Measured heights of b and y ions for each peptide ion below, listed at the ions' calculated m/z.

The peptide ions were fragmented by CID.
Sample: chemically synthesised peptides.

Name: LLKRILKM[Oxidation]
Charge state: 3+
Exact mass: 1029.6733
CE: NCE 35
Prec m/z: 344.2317
m/z=166.053, I=11 [y1] | m/z=227.175, I=8 [b2] | m/z=256.189, I=2 [b4++] | m/z=294.148, I=2 [y2] | m/z=338.712, I=39 [y5++] | m/z=402.760, I=100 [y6++]
m/z=433.321, I=36 [b7++] | m/z=459.302, I=66 [y7++]

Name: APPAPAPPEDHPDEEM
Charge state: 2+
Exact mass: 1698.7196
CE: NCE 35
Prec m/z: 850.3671
m/z=266.150, I=9 [b3] | m/z=337.187, I=30 [b4] | m/z=408.144, I=2 [y3] | m/z=434.240, I=5 [b5] | m/z=505.277, I=29 [b6] | m/z=589.285, I=1 [b12++]
m/z=598.232, I=13 [y10++] | m/z=602.330, I=3 [b7] | m/z=620.223, I=19 [y5] | m/z=646.799, I=4 [b13++] | m/z=682.277, I=34 [y12++] | m/z=711.320, I=13 [b14++]
m/z=717.796, I=1 [y13++] | m/z=757.282, I=14 [y6] | m/z=766.322, I=53 [y14++] | m/z=775.842, I=38 [b15++] | m/z=814.849, I=58 [y15++] | m/z=828.425, I=5 [b9]
m/z=872.309, I=6 [y7] | m/z=943.452, I=7 [b10] | m/z=1080.511, I=24 [b11] | m/z=1098.404, I=6 [y9] | m/z=1177.564, I=3 [b12] | m/z=1195.457, I=77 [y10]
m/z=1266.494, I=5 [y11] | m/z=1292.591, I=3 [b13] | m/z=1363.547, I=100 [y12] | m/z=1421.633, I=1 [b14] | m/z=1434.584, I=6 [y13] | m/z=1531.637, I=44 [y14]

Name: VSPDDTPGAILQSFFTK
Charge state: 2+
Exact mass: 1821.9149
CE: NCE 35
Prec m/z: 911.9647
m/z=395.229, I=3 [y3] | m/z=514.214, I=2 [b5] | m/z=542.297, I=2 [y4] | m/z=604.837, I=1 [y11++] | m/z=615.262, I=5 [b6] | m/z=629.329, I=5 [y5]
m/z=655.361, I=1 [y12++] | m/z=757.388, I=4 [y6] | m/z=818.914, I=100 [y15++] | m/z=840.373, I=3 [b9] | m/z=862.430, I=4 [y16++] | m/z=870.472, I=10 [y7]
m/z=953.457, I=3 [b10] | m/z=983.556, I=6 [y8] | m/z=1054.593, I=1 [y9] | m/z=1066.542, I=2 [b11] | m/z=1111.615, I=2 [y10] | m/z=1194.600, I=2 [b12]
m/z=1208.667, I=36 [y11] | m/z=1281.632, I=2 [b13] | m/z=1309.715, I=6 [y12] | m/z=1424.742, I=2 [y13] | m/z=1428.701, I=2 [b14]